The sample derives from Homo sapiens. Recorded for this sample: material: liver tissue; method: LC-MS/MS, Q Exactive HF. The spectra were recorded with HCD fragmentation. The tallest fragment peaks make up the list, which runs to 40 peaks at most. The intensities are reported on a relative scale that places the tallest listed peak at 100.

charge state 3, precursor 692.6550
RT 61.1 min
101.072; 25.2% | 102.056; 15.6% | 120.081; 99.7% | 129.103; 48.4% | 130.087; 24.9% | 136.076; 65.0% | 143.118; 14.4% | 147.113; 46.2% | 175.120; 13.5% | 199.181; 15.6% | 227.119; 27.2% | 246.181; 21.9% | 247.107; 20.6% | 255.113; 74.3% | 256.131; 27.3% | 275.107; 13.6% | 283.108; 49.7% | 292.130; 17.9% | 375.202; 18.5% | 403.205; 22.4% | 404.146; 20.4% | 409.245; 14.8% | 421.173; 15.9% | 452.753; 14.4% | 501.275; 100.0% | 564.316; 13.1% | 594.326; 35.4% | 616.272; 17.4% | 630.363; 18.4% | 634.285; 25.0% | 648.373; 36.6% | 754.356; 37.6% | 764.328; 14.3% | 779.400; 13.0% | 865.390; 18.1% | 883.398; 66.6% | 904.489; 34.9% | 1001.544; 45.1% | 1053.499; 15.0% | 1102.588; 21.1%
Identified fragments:
- 120.081: F immonium
- 883.398: y8
- 136.076: Y immonium
- 129.103: y1-H2O
- 147.113: y1
- 754.356: y7
- 594.326: y6
- 101.072: a1
- 634.285: b5
- 130.087: y1-NH3
- 246.181: y2
- 404.146: b3-NH3
- 865.390: y8-H2O
- 292.130: b2
- 616.272: b5-H2O
- 421.173: b3
- 102.056: E immonium
- 1053.499: y10
- 409.245: y3
- 764.328: b6-NH3
Best hit: QYEVNFQNGIEC(cam)GGAYVK
Confidence: 99%
Alternative assignments: none in contention
Modifications: carbamidomethylation on C12
Share of listed intensity explained: 52%
Bond coverage: 10 of 17
From protein: Calnexin (CANX, P27824)
Taxon: Homo sapiens